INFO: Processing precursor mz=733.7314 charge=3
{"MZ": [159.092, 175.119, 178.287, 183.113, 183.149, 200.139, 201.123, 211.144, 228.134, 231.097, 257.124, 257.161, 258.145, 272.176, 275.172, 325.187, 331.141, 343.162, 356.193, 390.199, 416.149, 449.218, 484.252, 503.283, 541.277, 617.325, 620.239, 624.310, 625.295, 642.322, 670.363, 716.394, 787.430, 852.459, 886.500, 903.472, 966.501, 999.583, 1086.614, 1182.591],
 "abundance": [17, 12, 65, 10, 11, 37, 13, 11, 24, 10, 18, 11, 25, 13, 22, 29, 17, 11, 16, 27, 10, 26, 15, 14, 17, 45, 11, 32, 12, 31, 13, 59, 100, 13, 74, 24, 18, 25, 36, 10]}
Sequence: NLQQSAPINFSLVAVNLDQK
Est. probability: 0.99
Modifications: none; Bonds covered: 15 of 19; Source protein: tRNA-cytidine(32) 2-sulfurtransferase (ttcA, Q8X8Q5); Position in protein: 61-80; Organism: Escherichia coli; Measured neutral mass: 2198.172 Da; Stretches of unproven order: N1-L2, S5-A6, P7-I8, Q19-K20
Ion assignments: internal SL-H2O 183.113; internal PI-CO 183.149; a2+ 200.139; internal SL 201.123; internal PI 211.144; b2+ 228.134; internal QQ 257.124; y2-H2O+ 257.161; y2-NH3+ 258.145; y2+ 275.172; internal PIN 325.187; internal NLD 343.162; b3+ 356.193; y3+ 390.199; b4+ 484.252; y4+ 503.283; y5+ 617.325; b6-H2O+ 624.310; b6-NH3+ 625.295; b6+ 642.322; y6+ 716.394; y7+ 787.430; b8+ 852.459; y8+ 886.500; b9+ 966.501; y9+ 999.583; y10+ 1086.614; b11-H2O+ 1182.591

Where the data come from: Sample from Escherichia coli. The sample: run type: fraction series; strain: K12; material: affinity pull-down eluate from cell lysate; genotype: SPA-tagged nusG; treatment: anti-FLAG pull-down, bait NusG; extract: sulfo-SDA crosslinked tryptic peptides, peptide size exclusion fraction; fraction: SEC fraction 08. Proteolytic enzyme: trypsin. Run on Orbitrap Fusion Lumos.